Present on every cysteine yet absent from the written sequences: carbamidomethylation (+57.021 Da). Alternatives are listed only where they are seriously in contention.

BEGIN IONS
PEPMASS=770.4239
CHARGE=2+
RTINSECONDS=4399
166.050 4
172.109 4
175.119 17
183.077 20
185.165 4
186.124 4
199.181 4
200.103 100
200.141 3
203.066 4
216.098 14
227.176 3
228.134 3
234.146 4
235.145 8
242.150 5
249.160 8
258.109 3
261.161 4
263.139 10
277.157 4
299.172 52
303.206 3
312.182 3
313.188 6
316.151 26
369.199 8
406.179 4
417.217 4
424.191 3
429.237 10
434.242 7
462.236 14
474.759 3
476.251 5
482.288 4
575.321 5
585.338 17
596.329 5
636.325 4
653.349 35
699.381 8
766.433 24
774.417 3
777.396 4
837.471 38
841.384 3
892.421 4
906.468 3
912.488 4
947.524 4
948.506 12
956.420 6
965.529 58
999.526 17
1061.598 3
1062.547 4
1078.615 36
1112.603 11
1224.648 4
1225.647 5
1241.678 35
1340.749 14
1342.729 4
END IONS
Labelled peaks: 175.119 (y1), 312.182 (y2), 369.199 (y3), 482.288 (y4), 596.329 (y5), 653.349 (y6), 766.433 (y7), 837.471 (y8), 965.529 (y9), 1078.615 (y10), 1241.678 (y11), 1340.749 (y12), 200.103 (b2), 299.172 (b3), 462.236 (b4), 575.321 (b5), 774.417 (b7), 636.325 (y6-17), 948.506 (y9-17), 474.759 (y9-17^2), 1224.648 (y11-17), 183.077 (b2-17), 172.109 (a2), 434.242 (a4), 200.141 (int QV-28), 228.134 (int QV), 235.145 (int VY-28), 242.150 (int IQ), 249.160 (int YI-28), 263.139 (int VY), 277.157 (int YI), 313.188 (int IQA), 476.251 (int YIQA), 1225.647 (y11-17 iso1)
Candidate: AQVYIQAIGNLGHR
Match probability: 99%
Also possible: none in contention
Modified residues: none; Formula: C68H110N22O19; Calculated monoisotopic mass: 1538.8318 Da; Mass error: +1.0 ppm; Intensity explained: 75%; Precursor neutral mass: 1538.833 Da; Order not shown by the fragments: A1-Q2

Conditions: The sample originates from Bombyx mori. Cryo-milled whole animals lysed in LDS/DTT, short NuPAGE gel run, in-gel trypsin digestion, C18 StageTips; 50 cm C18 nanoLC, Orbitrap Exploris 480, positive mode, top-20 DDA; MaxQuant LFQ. Cleaved with trypsin. Instrument: Orbitrap Exploris 480 (fragmentation by HCD).